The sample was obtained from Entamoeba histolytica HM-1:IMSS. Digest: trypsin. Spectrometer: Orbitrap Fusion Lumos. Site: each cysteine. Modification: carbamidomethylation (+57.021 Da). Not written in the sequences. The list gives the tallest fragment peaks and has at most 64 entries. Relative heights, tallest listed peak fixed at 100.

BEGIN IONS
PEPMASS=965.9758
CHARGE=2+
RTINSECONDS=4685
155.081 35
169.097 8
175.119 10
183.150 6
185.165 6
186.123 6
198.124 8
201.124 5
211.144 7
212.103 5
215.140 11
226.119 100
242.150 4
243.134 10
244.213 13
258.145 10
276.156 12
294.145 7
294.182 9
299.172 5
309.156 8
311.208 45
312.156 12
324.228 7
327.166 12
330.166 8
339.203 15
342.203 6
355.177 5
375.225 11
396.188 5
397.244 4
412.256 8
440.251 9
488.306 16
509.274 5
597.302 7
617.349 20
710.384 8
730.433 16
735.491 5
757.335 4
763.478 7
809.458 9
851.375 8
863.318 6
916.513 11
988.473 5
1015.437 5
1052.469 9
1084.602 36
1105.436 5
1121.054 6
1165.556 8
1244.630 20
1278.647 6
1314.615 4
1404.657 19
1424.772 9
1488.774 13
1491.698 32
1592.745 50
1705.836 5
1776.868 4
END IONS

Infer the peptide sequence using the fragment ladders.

Precursor record: m/z 965.9758 | charge 2+ | neutral mass 1929.937 Da.

y-ion ladder, read starting at the C-terminus, from H2O plus a proton (19.018):
y2 276.156: +257.138 = a gap that could be E + K, or R + T
y3 375.225: +99.069 = V
y4 488.306: +113.081 = L/I
y5 617.349: +129.043 = E
y6 730.433: +113.084 = L/I
y7 916.513: +186.080 = W
y9 1084.602: +168.089 = a gap that could be A + P
y10 1244.630: +160.028 = C(+57.02)
y11 1404.657: +160.027 = C(+57.02)
y12 1491.698: +87.041 = S
y13 1592.745: +101.047 = T
y14 1705.836: +113.091 = L/I
y15 1776.868: +71.032 = A
Spacing between the final y ion and MH+: 154.08 = a gap that could be G + P

b ions: N-terminus first, starting mass one proton (1.007):
b2 155.081: +154.074 = a gap that could be G + P
b3 226.119: +71.038 = A
b4 339.203: +113.084 = L/I
b5 440.251: +101.048 = T
b? 1015.437: +575.186 = an unresolved gap

What the steps support is <gap 154.074>ALTSCC<gap 168.089>WLELV<gap 257.138>; they leave the rest open. Read L as L or I.

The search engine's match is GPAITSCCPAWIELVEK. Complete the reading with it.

GP accounts for the 154.074 gap (calc. 154.074).
PA accounts for the 168.089 gap (calc. 168.090).
EK accounts for the 257.138 gap (calc. 257.138).
Whole peptide: calculated 1929.933 Da, measured 1929.937.

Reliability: 99%
Ion assignments: [(276.156, "y2"), (375.225, "y3"), (488.306, "y4"), (617.349, "y5"), (730.433, "y6"), (916.513, "y7"), (1084.602, "y9"), (1244.630, "y10"), (1404.657, "y11"), (1491.698, "y12"), (1592.745, "y13"), (1705.836, "y14"), (1776.868, "y15"), (155.081, "b2"), (226.119, "b3"), (339.203, "b4"), (440.251, "b5"), (1015.437, "b10"), (258.145, "y2-H2O"), (509.274, "b6-H2O"), (198.124, "a3"), (311.208, "a4"), (412.256, "a5"), (169.097, "int PA"), (215.140, "int IT"), (243.134, "int IE"), (342.203, "int ELV"), (355.177, "int PAW"), (597.302, "int PAWIE"), (710.384, "int PAWIEL")]